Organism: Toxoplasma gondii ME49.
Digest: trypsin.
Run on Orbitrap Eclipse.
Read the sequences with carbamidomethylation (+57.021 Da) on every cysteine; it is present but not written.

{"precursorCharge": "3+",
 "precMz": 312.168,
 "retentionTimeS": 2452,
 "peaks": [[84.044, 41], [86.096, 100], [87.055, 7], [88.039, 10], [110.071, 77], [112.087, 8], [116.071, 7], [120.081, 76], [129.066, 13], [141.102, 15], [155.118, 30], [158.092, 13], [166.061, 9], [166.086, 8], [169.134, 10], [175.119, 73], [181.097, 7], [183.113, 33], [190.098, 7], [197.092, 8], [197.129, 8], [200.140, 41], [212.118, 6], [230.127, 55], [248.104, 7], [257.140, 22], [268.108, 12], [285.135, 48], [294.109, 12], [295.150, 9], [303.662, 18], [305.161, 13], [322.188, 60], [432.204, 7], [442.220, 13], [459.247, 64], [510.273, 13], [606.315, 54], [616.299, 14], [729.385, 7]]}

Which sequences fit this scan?
TNIFHFR - secure, 99%

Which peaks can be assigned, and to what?
86.096 [immonium L/I], 110.071 [immonium H], 120.081 [immonium F], 175.119 [y1], 459.247 [y3], 322.188 [y2], 230.127 [y3²⁺], 606.315 [y4], 285.135 [internal-FH], 257.140 [internal-FH-CO], 303.662 [y4²⁺], 442.220 [y3-NH3], 158.092 [y1-NH3], 305.161 [y2-NH3], 295.150 [y4-NH3²⁺], 112.087 [immonium R-NH3], 87.055 [immonium N], 432.204 [internal-FHF]